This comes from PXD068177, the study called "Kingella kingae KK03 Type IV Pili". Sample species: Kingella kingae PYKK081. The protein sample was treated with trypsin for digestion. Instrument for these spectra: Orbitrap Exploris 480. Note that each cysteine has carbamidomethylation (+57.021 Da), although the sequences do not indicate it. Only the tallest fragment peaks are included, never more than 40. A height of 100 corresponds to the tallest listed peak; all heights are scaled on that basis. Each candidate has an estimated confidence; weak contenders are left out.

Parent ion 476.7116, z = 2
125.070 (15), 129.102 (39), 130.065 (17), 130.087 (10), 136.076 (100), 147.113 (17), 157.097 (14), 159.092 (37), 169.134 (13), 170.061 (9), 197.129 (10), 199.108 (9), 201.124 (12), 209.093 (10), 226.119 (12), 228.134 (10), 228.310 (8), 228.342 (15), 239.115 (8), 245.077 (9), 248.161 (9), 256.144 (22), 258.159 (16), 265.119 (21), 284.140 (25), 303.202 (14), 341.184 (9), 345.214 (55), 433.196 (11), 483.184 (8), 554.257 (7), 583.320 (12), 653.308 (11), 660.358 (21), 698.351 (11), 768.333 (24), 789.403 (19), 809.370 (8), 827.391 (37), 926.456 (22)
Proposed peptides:
1. SPDYWER | strong
Formula: C43H57N11O14; Share of listed intensity explained: 27%; Cleavages seen: 3 of 6; From protein: Colicin I receptor (cirA, A0AAX2J524); Residues: 427-433; Observed mass: 951.409 Da
Peak labels:
y4: 653.308
y5: 768.333
y6(2+): 433.196
a2: 157.097
Imm-Y: 136.076
Imm-W: 159.092